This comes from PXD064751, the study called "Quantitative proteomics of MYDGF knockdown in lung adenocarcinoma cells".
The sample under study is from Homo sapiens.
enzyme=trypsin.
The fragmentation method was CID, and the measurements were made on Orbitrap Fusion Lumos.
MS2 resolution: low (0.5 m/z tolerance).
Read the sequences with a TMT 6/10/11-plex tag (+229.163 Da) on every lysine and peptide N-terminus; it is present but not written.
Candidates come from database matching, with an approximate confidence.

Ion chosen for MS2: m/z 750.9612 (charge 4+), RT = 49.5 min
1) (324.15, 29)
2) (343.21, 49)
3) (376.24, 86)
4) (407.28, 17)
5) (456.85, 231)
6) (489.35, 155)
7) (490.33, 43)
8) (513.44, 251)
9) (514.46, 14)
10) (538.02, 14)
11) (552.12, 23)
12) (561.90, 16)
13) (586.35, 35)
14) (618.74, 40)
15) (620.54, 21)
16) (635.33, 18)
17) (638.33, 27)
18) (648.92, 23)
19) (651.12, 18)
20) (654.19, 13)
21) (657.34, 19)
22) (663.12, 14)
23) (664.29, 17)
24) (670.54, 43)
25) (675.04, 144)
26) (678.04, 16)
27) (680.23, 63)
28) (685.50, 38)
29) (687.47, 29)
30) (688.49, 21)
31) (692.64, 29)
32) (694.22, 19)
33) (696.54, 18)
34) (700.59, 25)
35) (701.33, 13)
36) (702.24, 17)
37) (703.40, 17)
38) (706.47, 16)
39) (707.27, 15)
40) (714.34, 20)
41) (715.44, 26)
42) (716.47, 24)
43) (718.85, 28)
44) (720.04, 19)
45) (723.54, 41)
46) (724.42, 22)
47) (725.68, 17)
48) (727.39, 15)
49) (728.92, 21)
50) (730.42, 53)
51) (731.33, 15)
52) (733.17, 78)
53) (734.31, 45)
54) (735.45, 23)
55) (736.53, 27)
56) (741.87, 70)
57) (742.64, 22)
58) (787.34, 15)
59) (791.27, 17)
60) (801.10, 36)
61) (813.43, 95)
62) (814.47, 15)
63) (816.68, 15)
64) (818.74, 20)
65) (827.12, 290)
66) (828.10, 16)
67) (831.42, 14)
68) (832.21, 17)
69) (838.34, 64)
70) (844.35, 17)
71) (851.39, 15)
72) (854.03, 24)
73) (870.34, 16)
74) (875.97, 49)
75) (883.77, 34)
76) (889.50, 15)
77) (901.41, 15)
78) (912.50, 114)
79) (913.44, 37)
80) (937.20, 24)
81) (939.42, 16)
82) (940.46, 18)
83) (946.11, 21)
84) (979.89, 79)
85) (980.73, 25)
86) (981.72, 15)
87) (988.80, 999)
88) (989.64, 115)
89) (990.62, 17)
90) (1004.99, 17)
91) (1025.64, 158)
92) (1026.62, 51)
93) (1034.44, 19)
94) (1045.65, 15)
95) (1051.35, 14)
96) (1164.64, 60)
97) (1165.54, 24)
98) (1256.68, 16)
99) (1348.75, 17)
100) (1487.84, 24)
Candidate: GIEGVQVIPLIPGAGEIIIADNIIK
How sure: 99%
Chemical formula: C133[13C]8H240N30[15N]2O38
Bond coverage: 10 of 24
Residues the ladder does not order: G1-G4, P9-I11, G13-I17, I18-I23
Labelled peaks:
988.80 y(17)^2
827.12 y(14)^2
513.44 b(8)^2
456.85 b(7)^2
1025.64 b(8)
489.35 y(2)
675.04 b(11)^2
912.50 b(7)
813.43 b(6)
376.24 y(1)
1026.62 b(8) iso1
490.33 y(2) iso1
723.54 b(12)^2
685.50 b(5)
913.44 b(7) iso1
586.35 b(4)
937.20 b(17)^2
814.47 b(6) iso1